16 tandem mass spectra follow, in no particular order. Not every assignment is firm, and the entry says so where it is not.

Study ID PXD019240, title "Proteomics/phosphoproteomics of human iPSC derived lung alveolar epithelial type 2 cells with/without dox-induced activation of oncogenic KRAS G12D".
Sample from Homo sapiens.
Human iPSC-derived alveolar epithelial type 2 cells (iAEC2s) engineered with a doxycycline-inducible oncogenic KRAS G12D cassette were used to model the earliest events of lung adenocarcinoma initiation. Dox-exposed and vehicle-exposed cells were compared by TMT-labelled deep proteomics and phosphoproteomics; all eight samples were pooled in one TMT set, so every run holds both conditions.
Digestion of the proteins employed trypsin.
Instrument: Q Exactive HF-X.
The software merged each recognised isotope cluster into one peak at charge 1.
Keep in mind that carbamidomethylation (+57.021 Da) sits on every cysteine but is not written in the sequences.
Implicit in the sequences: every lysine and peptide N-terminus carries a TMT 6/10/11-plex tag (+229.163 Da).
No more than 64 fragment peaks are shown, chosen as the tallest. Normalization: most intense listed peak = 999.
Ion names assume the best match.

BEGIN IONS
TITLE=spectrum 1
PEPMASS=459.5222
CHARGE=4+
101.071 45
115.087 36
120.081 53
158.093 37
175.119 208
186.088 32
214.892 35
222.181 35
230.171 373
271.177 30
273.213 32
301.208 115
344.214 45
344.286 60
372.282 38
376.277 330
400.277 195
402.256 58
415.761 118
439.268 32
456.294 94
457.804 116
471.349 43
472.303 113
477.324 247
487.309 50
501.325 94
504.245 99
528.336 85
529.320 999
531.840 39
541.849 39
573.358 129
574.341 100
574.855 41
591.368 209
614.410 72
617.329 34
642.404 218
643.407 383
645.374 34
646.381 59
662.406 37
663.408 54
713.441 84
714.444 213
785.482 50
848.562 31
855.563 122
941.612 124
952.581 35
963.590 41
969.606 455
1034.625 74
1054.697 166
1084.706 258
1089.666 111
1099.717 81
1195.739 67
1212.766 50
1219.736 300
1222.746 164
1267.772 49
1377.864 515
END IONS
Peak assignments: y1 +K at 376.277 | y3 +DK at 848.562 | y4 +D at 963.590 | y5 +A at 1034.625 | b1 +N at 344.214 | b2 +C at 504.245 | b3 +L at 617.329 | tag ion at 230.171
Match: NCLALADDKK
Certainty: 0.90
Modifications: only the fixed ones; Theoretical neutral mass: 1834.0591 Da; Mass error: +0.3 ppm

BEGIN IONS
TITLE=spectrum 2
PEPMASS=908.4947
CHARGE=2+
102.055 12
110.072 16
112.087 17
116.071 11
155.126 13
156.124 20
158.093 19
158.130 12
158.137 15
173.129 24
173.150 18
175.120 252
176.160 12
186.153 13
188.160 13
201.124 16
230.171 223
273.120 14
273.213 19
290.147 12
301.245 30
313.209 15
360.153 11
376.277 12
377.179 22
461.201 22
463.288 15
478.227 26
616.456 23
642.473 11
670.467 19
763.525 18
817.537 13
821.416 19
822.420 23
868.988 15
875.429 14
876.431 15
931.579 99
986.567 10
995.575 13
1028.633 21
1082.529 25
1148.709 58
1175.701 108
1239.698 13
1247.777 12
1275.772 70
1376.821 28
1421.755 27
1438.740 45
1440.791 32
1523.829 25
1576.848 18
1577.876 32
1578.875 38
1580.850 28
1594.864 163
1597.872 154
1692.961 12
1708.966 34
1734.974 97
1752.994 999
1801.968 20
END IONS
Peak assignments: y1 +R at 175.120 | y2 +D at 290.147 | y3 +S at 377.179 | y4 +T at 478.227 | y7 +PFV at 821.416 | y9 +FN at 1082.529 | b4 at 995.575 | b6 +PF at 1239.698 | y1-NH3 at 158.093 | y2-NH3 at 273.120 | y3-NH3 at 360.153 | y4-NH3 at 461.201 | b2-CH4SO at 670.467 | b3-CH4SO at 817.537 | b4-CH4SO at 931.579 | b5-CH4SO at 1028.633 | b6-CH4SO at 1175.701 | b10-CH4SO at 1577.876 | imm(R-NH3) at 112.087 | tag ion at 230.171 | b10-CH4SO isotope at 1578.875
Match: M[Oxidation]KFNPFVTSDR
Certainty: 0.90
Modifications: oxidation on M1; Theoretical neutral mass: 1814.9755 Da; Mass error: -0.4 ppm

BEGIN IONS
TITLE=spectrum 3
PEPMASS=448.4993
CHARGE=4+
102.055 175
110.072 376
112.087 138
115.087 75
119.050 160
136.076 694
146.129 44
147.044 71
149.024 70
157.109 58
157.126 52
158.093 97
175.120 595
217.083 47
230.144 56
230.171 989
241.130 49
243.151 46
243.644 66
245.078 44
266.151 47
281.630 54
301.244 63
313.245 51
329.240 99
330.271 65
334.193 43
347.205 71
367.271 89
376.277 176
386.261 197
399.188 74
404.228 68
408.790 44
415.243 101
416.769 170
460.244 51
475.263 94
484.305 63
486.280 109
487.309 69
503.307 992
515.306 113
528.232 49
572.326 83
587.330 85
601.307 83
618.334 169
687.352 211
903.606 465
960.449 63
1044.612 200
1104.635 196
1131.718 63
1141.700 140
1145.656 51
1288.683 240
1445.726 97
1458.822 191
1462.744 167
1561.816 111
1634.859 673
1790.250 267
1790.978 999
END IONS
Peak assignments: y1 +R at 175.120 | y4 +ATR at 503.307 | y5 +D at 618.334 | y7 +KE at 1104.635 | y11 at 1462.744 | b1 +V at 329.240 | b2 +G at 386.261 | b3 +E at 515.306 | b4 +G at 572.326 | b5 +D at 687.352 | b6 +K at 1044.612 | b7^2+ +E at 587.330 | b8 +D at 1288.683 | y1-H2O at 157.109 | y1-NH3 at 158.093 | y3-NH3 at 415.243 | y4-NH3 at 486.280 | y4-H2O^2+ at 243.151 | y4-NH3^2+ at 243.644 | y5-NH3 at 601.307 | y11-NH3 at 1445.726 | a1 at 301.244 | a3 at 487.309 | prec at 1790.978 | imm(E) at 102.055 | imm(R-NH3) at 112.087 | tag ion at 230.171
Match: VGEGDKEDATRR
Certainty: 0.99
Modifications: only the fixed ones; Theoretical neutral mass: 1789.9688 Da; Mass error: -0.4 ppm

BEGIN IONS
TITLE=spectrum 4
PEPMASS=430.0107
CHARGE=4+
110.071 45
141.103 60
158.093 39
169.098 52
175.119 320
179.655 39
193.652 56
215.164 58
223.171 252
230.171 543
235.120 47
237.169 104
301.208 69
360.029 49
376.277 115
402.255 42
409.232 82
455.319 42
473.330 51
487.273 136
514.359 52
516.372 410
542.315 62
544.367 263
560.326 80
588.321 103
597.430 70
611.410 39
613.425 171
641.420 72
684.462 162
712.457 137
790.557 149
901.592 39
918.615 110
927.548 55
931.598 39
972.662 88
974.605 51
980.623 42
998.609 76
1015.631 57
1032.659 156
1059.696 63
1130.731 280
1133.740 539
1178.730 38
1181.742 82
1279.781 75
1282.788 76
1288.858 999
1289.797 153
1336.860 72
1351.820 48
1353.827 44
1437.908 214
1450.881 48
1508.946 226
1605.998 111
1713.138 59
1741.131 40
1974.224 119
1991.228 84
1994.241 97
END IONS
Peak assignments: y1 +K at 376.277 | y3 +GK at 790.557 | y4 +Q at 918.615 | y5 +N at 1032.659 | b1 +A at 301.208 | b3 +EG at 487.273 | b4 +T at 588.321 | y4-NH3 at 901.592 | y5-NH3 at 1015.631 | a2 at 402.255 | a4 at 560.326 | tag ion at 230.171
Match: AEGTPNQGKK
Certainty: 0.90
Modifications: only the fixed ones; Theoretical neutral mass: 1716.0139 Da; Mass error: -0.1 ppm

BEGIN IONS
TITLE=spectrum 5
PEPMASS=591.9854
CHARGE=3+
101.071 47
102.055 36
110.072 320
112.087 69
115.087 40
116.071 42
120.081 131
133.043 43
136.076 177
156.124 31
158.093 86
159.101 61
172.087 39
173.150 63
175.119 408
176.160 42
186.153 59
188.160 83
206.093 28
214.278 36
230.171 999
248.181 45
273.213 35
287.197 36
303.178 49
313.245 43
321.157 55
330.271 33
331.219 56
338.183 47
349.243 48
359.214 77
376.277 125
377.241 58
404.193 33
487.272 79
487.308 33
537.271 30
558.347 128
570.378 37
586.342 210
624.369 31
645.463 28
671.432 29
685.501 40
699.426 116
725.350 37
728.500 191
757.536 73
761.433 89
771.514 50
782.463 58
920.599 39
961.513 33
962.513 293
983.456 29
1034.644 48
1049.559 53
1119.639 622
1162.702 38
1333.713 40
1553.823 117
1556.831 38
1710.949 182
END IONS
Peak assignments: y1 +R at 175.119 | y3 +KI at 645.463 | b1 +F at 377.241 | b2 +C at 537.271 | b4 +TS at 725.350 | y1-NH3 at 158.093 | y4-CH4SO at 728.500 | y10-CH4SO at 1333.713 | a1 at 349.243 | imm(R-NH3) at 112.087 | imm(F) at 120.081 | imm(C(cam)) at 133.043 | tag ion at 230.171
Match: FCTSAADM[Oxidation]KIR
Certainty: 0.90
Modifications: oxidation on M8; Theoretical neutral mass: 1772.9319 Da; Mass error: +1.4 ppm

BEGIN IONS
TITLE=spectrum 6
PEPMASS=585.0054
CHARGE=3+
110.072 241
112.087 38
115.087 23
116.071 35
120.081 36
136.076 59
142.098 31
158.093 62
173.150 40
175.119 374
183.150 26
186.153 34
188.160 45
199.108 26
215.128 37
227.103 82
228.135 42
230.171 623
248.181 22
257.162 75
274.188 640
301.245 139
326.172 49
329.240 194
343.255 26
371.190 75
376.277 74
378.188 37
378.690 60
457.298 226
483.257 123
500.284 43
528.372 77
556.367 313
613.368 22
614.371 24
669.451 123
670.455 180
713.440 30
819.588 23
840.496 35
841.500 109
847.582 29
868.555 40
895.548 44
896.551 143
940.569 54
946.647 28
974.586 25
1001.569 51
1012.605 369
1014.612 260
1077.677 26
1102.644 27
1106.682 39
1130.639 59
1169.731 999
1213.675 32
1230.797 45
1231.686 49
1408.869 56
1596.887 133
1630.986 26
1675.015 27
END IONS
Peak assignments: y1 +R at 175.119 | b1 +I at 343.255 | b3 +KF at 847.582 | b4 +V at 946.647 | b5 +C at 1106.682 | y1-NH3 at 158.093 | a3 at 819.588 | imm(R-NH3) at 112.087 | imm(F) at 120.081 | tag ion at 230.171
Match: IKFVCAQCLR
Certainty: 0.90
Modifications: only the fixed ones; Theoretical neutral mass: 1751.9944 Da; Mass error: -0.0 ppm

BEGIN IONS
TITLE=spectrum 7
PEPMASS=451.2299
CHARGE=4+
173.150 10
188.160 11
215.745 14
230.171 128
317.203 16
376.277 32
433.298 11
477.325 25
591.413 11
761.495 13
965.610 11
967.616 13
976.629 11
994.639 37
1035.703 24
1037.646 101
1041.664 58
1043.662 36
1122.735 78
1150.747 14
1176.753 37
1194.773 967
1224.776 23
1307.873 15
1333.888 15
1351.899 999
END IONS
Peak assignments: y1 +K at 376.277 | y2 +G at 433.298 | a1 at 317.203 | tag ion at 230.171
Match: DADSQNPDAPEGK
Certainty: 0.60

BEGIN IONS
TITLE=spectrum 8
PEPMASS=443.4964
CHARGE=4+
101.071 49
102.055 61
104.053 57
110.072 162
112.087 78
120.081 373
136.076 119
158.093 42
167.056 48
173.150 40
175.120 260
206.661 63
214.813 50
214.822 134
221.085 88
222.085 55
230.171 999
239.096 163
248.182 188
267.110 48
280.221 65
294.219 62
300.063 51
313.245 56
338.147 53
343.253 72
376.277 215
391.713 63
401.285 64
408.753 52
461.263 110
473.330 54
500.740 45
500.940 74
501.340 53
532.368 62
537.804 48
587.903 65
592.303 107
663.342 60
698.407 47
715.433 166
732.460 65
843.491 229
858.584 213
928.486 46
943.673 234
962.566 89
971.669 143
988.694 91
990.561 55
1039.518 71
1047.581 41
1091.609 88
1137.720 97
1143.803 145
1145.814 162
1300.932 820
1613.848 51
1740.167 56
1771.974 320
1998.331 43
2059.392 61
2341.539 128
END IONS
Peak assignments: y1 +R at 175.120 | y7 at 928.486 | b4 at 715.433 | b5 +Q at 843.491 | b6 +F at 990.561 | b7 +T at 1091.609 | y1-NH3 at 158.093 | y3-NH3 at 461.263 | y4-NH3 at 592.303 | y5-NH3 at 663.342 | y8-NH3 at 1039.518 | b4-NH3 at 698.407 | a6 at 962.566 | imm(Q) at 101.071 | imm(E) at 102.055 | imm(M) at 104.053 | imm(R-NH3) at 112.087 | imm(F) at 120.081 | tag ion at 230.171
Match: RISEQFTAMFRR
Certainty: 0.90
Modifications: only the fixed ones; Theoretical neutral mass: 1769.9562 Da; Mass error: +0.2 ppm

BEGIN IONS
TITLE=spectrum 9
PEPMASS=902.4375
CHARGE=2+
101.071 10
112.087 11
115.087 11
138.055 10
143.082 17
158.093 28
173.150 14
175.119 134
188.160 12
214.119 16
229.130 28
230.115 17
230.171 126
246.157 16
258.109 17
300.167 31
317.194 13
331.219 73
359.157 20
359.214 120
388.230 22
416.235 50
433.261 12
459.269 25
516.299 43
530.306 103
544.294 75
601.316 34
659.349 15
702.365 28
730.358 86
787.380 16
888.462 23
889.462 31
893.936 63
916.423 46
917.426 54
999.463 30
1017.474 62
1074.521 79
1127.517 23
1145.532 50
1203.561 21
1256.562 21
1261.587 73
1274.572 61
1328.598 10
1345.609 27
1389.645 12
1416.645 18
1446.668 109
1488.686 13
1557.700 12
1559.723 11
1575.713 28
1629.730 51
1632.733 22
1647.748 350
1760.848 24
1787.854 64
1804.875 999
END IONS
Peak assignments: y1 +R at 175.119 | y2 +A at 246.157 | y3 +A at 317.194 | y4 +A at 388.230 | y5 +A at 459.269 | y6 +A at 530.306 | y7 +E at 659.349 | y9 +TQ at 888.462 | y11 +GE at 1074.521 | y12 +E at 1203.561 | b1 +E at 359.214 | b2 +G at 416.235 | b3 +Q at 544.294 | b4 +G at 601.316 | b5 +E at 730.358 | b6 +G at 787.380 | b7 +E at 916.423 | b8 +T at 1017.474 | b9 +Q at 1145.532 | b10 +E at 1274.572 | b11 +A at 1345.609 | b12 +A at 1416.645 | y1-NH3 at 158.093 | y2-NH3 at 229.130 | y3-NH3 at 300.167 | b8-H2O at 999.463 | b9-H2O at 1127.517 | b10-H2O at 1256.562 | a1 at 331.219 | a3 at 516.299 | a5 at 702.365 | AA-CO internal at 115.087 | AA internal at 143.082 | AAA internal at 214.119 | TQ internal at 230.115 | QE internal at 258.109 | ETQ internal at 359.157 | imm(Q) at 101.071 | imm(R-NH3) at 112.087 | tag ion at 230.171 | b7 isotope at 917.426
Match: EGQGEGETQEAAAAAR
Certainty: 0.99
Modifications: only the fixed ones; Theoretical neutral mass: 1802.8598 Da; Mass error: +0.4 ppm

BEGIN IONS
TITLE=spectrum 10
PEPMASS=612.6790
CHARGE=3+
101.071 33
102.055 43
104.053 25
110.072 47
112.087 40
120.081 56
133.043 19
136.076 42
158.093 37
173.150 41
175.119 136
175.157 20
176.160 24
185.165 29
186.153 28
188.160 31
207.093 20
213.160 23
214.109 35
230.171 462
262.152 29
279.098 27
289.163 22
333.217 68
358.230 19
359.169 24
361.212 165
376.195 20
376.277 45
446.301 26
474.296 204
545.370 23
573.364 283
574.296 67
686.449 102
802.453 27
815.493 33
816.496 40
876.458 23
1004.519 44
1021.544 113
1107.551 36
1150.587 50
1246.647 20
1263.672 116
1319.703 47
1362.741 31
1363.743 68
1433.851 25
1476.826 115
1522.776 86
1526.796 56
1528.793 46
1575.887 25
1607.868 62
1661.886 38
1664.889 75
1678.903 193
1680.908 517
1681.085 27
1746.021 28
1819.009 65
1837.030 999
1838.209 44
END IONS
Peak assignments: y1 +R at 175.119 | y2 +S at 262.152 | y3 +N at 376.195 | y6 +QCK at 1021.544 | y7 +E at 1150.587 | y8 +I at 1263.672 | y9 +V at 1362.741 | b1 +M at 361.212 | b2 +L at 474.296 | b3 +V at 573.364 | b4 +I at 686.449 | b5 +E at 815.493 | y1-NH3 at 158.093 | y3-NH3 at 359.169 | y5-NH3 at 876.458 | y6-NH3 at 1004.519 | y8-NH3 at 1246.647 | a1 at 333.217 | a2 at 446.301 | a3 at 545.370 | imm(Q) at 101.071 | imm(E) at 102.055 | imm(M) at 104.053 | imm(R-NH3) at 112.087 | imm(C(cam)) at 133.043 | tag ion at 230.171
Match: MLVIEQCKNSR
Certainty: 0.99
Modifications: only the fixed ones; Theoretical neutral mass: 1835.0163 Da; Mass error: -0.6 ppm

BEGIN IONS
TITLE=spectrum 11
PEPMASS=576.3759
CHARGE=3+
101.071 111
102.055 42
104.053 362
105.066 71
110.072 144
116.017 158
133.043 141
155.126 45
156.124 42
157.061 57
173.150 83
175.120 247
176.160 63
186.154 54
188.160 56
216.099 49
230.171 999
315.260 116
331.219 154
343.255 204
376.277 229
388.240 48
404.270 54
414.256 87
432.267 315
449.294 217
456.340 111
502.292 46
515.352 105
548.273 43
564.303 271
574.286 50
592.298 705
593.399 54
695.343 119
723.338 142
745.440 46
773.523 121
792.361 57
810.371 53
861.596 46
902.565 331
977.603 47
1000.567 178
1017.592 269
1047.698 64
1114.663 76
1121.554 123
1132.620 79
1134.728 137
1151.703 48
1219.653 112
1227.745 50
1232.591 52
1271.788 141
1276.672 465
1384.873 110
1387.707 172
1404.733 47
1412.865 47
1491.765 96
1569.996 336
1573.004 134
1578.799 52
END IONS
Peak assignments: y1 +K at 376.277 | y3 +QK at 861.596 | y5 +SV at 1047.698 | y6 +S at 1134.728 | y7 +H at 1271.788 | y8 +I at 1384.873 | b1 +I at 343.255 | b2 +I at 456.340 | b3 +H at 593.399 | a1 at 315.260 | imm(Q) at 101.071 | imm(H) at 110.072 | tag ion at 230.171
Match: IIHSSVQKK
Certainty: 0.99
Modifications: only the fixed ones; Theoretical neutral mass: 1726.1074 Da; Mass error: -0.9 ppm

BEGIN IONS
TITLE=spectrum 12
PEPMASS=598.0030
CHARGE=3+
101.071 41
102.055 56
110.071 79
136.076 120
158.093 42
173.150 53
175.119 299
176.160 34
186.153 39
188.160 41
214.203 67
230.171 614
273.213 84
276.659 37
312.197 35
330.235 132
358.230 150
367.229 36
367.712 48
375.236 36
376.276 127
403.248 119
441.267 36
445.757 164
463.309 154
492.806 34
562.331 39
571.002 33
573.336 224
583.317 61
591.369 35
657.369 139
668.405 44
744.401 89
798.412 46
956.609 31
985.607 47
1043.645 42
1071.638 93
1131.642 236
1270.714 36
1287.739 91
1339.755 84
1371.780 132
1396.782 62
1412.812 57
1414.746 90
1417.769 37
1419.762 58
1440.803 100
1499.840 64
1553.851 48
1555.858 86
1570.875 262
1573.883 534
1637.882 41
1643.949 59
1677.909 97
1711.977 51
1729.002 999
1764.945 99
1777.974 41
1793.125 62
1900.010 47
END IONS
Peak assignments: y1 +R at 175.119 | y6 at 657.369 | y7 +S at 744.401 | y9 +WK at 1287.739 | b1 +Q at 358.230 | y1-NH3 at 158.093 | y9-NH3 at 1270.714 | b2-CH4SO at 441.267 | b5-CH4SO at 1071.638 | b8-CH4SO at 1339.755 | b9-CH4SO at 1440.803 | a1 at 330.235 | imm(Q) at 101.071 | tag ion at 230.171
Match: QM[Oxidation]WKSPNGTIR
Certainty: 0.90
Modifications: oxidation on M2; Theoretical neutral mass: 1790.9867 Da; Mass error: +0.3 ppm

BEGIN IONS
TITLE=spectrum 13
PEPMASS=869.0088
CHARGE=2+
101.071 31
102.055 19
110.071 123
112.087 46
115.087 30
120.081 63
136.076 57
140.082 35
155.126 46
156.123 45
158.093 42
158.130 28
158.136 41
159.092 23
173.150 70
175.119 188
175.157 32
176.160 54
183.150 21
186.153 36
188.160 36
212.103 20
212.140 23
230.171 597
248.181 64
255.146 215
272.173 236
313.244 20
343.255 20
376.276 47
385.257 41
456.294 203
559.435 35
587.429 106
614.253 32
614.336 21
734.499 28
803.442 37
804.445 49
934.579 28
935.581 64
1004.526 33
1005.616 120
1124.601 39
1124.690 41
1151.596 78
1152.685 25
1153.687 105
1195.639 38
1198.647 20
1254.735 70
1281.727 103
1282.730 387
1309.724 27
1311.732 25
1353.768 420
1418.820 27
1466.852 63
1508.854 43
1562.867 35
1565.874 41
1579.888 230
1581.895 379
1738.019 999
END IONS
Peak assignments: y1 +R at 175.119 | y2 +P at 272.173 | y3 +I at 385.257 | y4 +A at 456.294 | y7 +AFE at 803.442 | b1 +K at 587.429 | b2 +F at 734.499 | b4 +AE at 934.579 | b5 +A at 1005.616 | b6 +F at 1152.685 | b7 +E at 1281.727 | y1-NH3 at 158.093 | y2-NH3 at 255.146 | a1 at 559.435 | a6 at 1124.690 | imm(E) at 102.055 | imm(R-NH3) at 112.087 | imm(F) at 120.081 | tag ion at 230.171
Match: KFAEAFEAIPR
Certainty: 0.99
Modifications: only the fixed ones; Theoretical neutral mass: 1736.0027 Da; Mass error: +0.2 ppm

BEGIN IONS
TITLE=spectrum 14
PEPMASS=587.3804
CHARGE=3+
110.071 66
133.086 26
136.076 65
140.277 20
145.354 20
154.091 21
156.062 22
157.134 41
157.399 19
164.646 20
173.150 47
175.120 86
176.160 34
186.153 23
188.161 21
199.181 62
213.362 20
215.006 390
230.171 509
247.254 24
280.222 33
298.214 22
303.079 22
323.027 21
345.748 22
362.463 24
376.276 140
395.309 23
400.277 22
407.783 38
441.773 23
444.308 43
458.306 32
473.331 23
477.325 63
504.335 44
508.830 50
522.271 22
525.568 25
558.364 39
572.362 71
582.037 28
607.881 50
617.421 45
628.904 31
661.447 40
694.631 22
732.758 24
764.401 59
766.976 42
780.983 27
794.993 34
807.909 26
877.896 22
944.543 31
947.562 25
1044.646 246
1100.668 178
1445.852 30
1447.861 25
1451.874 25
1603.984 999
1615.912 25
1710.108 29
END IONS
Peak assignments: y1 +K at 376.276 | y2 +Q at 504.335 | y3 +L at 617.421 | b3^2+ +KVQ at 407.783 | b4^2+ +T at 458.306 | b5 +E at 1044.646 | b6^2+ +V at 572.362 | b7^2+ +L at 628.904 | tag ion at 230.171
Match: KVQTEVLQK
Certainty: 0.90
Modifications: only the fixed ones; Theoretical neutral mass: 1759.1176 Da; Mass error: +1.0 ppm

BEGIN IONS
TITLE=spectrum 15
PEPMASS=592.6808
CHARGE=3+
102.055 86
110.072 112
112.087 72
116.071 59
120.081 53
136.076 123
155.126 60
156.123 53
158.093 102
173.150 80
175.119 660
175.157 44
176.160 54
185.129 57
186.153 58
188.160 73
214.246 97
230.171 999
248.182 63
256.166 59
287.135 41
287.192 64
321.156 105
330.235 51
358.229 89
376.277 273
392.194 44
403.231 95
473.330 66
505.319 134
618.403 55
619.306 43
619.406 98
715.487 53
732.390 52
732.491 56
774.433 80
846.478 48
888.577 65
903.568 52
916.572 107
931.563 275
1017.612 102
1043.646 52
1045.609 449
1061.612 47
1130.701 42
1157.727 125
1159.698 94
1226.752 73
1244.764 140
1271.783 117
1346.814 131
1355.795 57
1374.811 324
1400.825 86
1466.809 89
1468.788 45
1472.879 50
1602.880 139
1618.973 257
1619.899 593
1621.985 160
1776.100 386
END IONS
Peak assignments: y1 +R at 175.119 | y3 +VE at 403.231 | y5 +SE at 619.306 | y6 +L at 732.390 | b1 +G at 287.192 | b2 +A at 358.229 | b5 +SKE at 931.563 | b7 +IL at 1157.727 | b8 +S at 1244.764 | b10 +EV at 1472.879 | y1-NH3 at 158.093 | y2-NH3 at 287.135 | b8-H2O at 1226.752 | b9-H2O at 1355.795 | a2 at 330.235 | a5 at 903.568 | imm(E) at 102.055 | imm(R-NH3) at 112.087 | tag ion at 230.171
Match: GASKEILSEVER
Certainty: 0.99
Modifications: only the fixed ones; Theoretical neutral mass: 1775.0195 Da; Mass error: +0.6 ppm

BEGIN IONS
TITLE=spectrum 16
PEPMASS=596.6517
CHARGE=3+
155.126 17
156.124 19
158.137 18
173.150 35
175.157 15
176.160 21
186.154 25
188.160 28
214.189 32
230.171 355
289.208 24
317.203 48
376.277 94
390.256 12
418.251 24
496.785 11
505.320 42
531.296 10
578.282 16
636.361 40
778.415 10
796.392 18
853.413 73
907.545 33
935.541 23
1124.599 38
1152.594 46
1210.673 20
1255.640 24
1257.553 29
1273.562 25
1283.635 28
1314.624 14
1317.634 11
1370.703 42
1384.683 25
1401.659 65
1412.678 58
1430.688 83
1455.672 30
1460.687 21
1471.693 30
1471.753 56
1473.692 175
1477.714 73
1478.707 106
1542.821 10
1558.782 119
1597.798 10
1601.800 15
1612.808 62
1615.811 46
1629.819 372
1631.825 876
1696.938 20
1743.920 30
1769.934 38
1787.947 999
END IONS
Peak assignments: y1 +K at 376.277 | y2 +E at 505.320 | y3 +M at 636.361 | y4 +C at 796.392 | y5 +G at 853.413 | y6 +K at 1210.673 | y7 +C at 1370.703 | y8 +T at 1471.753 | b1 +S at 317.203 | b2 +T at 418.251 | b3 +C at 578.282 | b4 +K at 935.541 | b5^2+ +G at 496.785 | b6 +C at 1152.594 | b7 +M at 1283.635 | b8 +E at 1412.678 | a1 at 289.208 | a2 at 390.256 | a4 at 907.545 | a6 at 1124.599 | a7 at 1255.640 | a8 at 1384.683 | prec at 1787.947 | tag ion at 230.171
Match: STCKGCMEK
Certainty: 0.90
Modifications: only the fixed ones; Theoretical neutral mass: 1786.9348 Da; Mass error: -0.9 ppm